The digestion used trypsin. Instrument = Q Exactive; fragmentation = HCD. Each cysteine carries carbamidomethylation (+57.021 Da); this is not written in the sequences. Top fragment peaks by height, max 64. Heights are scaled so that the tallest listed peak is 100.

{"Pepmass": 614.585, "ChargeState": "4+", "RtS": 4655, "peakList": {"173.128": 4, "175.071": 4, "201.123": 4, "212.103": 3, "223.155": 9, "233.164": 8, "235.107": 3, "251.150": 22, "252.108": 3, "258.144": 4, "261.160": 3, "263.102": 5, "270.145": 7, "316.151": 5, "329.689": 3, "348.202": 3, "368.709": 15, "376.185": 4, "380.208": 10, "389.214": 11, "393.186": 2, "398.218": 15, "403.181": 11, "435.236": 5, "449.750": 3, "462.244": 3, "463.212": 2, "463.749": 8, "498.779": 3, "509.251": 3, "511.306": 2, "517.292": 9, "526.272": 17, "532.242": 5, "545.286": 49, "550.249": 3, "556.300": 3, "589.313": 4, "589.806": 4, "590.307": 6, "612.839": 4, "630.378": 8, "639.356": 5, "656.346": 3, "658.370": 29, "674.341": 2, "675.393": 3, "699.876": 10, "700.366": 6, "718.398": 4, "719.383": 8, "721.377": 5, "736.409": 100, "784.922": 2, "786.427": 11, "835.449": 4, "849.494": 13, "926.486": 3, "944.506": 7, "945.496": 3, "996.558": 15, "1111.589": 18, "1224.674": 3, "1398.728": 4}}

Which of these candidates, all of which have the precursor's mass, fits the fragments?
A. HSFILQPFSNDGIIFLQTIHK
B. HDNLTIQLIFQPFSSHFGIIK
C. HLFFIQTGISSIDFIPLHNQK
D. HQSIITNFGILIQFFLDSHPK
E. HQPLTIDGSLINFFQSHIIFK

HLFFIQTGISSIDFIPLHNQK, option C.

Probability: 0.99
Ion assignments: 173.128 [int IS-CO], 175.071 [int SS], 201.123 [int IS], 223.155 [a2], 233.164 [int LF-CO], 235.107 [int DF-CO], 251.150 [b2], 252.108 [int HN], 258.144 [y2-NH3], 261.160 [int LF], 263.102 [int DF], 316.151 [int SID], 329.689 [b5(2+)], 348.202 [int PLH], 368.709 [y6(2+)], 376.185 [int IDF], 380.208 [b3-H2O], 389.214 [y3], 398.218 [b3], 403.181 [int SSID], 435.236 [b7-H2O(2+)], 462.244 [int PLHN], 463.749 [b8-H2O(2+)], 498.779 [y8(2+)], 509.251 [y4-NH3], 517.292 [a4], 526.272 [y4], 545.286 [b4], 556.300 [y9(2+)], 590.307 [int PLHNQ], 612.839 [y10(2+)], 630.378 [a5], 639.356 [y5], 658.370 [b5], 699.876 [y12(2+)], 719.383 [y6-NH3], 721.377 [b13-H2O(2+)], 736.409 [y6], 784.922 [y14(2+)], 786.427 [b6], 835.449 [y15(2+)], 849.494 [y7], 926.486 [b8-H2O], 996.558 [y8], 1111.589 [y9], 1224.674 [y10], 1398.728 [y12]